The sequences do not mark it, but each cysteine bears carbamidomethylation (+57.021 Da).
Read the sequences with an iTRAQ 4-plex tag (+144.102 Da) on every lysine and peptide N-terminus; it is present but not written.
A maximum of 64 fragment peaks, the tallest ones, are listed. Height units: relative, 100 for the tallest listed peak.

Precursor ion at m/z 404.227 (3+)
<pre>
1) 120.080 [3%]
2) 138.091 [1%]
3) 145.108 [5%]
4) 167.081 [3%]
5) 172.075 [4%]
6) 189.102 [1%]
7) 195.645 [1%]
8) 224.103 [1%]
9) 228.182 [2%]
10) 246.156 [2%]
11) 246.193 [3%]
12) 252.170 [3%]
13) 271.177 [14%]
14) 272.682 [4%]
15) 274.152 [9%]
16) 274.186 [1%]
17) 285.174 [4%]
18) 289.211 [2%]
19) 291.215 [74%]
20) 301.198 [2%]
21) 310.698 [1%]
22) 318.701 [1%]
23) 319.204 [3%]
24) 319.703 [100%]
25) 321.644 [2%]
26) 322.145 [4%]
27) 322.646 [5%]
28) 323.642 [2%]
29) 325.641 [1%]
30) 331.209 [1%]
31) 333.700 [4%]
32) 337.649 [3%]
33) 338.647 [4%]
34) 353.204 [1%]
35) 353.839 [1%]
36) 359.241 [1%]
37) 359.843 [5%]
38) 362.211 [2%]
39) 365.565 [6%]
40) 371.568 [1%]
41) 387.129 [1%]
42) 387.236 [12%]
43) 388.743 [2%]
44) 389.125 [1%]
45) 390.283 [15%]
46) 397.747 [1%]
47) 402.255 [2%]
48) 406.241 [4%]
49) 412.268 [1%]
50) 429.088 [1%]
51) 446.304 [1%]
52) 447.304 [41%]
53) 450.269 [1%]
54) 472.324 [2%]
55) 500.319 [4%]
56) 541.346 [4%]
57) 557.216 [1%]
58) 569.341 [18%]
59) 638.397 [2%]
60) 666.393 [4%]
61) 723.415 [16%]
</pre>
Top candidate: ELLS(ph)PGVK (confidence 0.99)
Modifications: phosphorylation on S4; Chemical formula: C46[13C]6H92N11[15N]2O17P; Calculated mass: 1209.6614 Da; Bonds covered: 7 of 7; Taxon: Homo sapiens; Measured neutral mass: 1209.659 Da; Residues whose order the peaks leave open: none
Ion assignments:
y1 291.215
y3 447.304
b4-H3PO4 569.341
b6-H3PO4 723.415
y2 390.283
b2 387.236
b1 274.152
whole tag 145.108
b5-H3PO4 666.393
y4++ 272.682
b3 500.319
a1 246.156
a3 472.324
y2++ 195.645
precursor-H3PO4+++ 371.568
a2 359.241
y1-NH3 274.186

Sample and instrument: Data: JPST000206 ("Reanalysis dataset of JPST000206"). The sample comes from Homo sapiens. Quantitative phosphoproteomics comparing a metastatic clone of the colorectal cancer cell line HCT116 with its non-metastatic parent clone. Sample conditions: strain: HCT116; material: cells; extract: IMAC phosphopeptide enrichment; itraq mix: metastatic clone (116, 117) and non-metastatic parent clone (114, 115). Digestion: trypsin. Acquired on LTQ Orbitrap Velos.